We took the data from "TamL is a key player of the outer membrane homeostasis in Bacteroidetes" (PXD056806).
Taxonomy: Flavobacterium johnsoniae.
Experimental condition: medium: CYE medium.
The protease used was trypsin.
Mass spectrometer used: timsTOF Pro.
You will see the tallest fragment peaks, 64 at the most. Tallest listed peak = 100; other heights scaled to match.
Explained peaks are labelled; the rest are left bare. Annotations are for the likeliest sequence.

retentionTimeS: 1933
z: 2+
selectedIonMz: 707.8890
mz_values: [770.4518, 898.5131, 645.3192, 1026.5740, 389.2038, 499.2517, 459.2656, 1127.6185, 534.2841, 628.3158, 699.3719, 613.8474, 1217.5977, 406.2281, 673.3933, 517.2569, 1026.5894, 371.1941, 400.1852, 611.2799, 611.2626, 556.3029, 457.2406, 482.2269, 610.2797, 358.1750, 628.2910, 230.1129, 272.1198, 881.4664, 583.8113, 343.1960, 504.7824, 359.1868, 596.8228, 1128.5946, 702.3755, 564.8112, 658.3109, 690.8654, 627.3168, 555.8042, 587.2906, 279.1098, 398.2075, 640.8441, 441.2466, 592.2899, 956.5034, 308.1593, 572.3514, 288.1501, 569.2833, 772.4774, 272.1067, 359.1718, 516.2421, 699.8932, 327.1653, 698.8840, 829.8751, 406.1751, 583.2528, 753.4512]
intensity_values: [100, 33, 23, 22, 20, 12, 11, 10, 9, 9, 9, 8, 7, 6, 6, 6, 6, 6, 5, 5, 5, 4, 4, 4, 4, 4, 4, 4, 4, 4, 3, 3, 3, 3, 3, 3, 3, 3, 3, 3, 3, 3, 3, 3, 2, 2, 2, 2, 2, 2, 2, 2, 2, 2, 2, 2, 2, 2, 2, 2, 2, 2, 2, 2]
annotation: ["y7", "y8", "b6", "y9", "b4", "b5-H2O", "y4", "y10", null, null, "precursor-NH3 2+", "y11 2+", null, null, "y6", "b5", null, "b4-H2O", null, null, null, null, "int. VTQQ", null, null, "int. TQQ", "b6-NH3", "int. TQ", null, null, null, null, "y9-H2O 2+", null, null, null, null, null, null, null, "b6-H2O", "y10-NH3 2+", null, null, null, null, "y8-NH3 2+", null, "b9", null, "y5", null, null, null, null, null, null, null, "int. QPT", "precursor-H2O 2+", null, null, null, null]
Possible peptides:
  TSVTQQPTIAVNR, probability 0.99
Modifications: none
Chemical formula: C59H103N19O21
Theoretical neutral mass: 1413.7576 Da
Intensity explained: 69%
Cleavages seen: 8 of 12